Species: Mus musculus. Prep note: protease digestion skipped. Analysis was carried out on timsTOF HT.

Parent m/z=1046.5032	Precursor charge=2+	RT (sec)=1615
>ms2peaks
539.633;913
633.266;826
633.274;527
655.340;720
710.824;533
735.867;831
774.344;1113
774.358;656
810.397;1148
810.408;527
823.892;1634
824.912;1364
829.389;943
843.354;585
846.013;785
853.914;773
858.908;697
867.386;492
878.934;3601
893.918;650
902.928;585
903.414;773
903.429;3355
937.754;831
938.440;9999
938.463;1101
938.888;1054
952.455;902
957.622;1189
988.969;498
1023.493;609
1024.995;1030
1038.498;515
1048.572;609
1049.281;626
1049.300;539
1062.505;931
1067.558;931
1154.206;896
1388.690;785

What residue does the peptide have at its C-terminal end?
T = threonine.

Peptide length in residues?
20 amino acid residues.

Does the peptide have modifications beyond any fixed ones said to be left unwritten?
Negative.

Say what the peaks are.
938.440 is b18(2+), 878.934 is y17(2+), 823.892 is b15(2+), 1067.558 is y10, 952.455 is y18(2+), 1388.690 is y13, 655.340 is y7-H2O, 774.358 is b14(2+), 893.918 is b17-H2O(2+), 902.928 is b17(2+), 633.274 is b6, 810.408 is y8

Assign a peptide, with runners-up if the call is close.
MGFPEAASSFRTHQVSAAPT (0.99)

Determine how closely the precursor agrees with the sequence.
From the calculated m/z, 1046.4995, an error of +3.6 ppm follows.

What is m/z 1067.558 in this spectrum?
The ion y10 accounts for m/z 1067.558: the last 10 residues (RTHQVSAAPT), charge 1+.

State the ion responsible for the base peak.
m/z 938.440, ion b18(2+), the first 18 residues (MGFPEAASSFRTHQVSAA), charge 2+.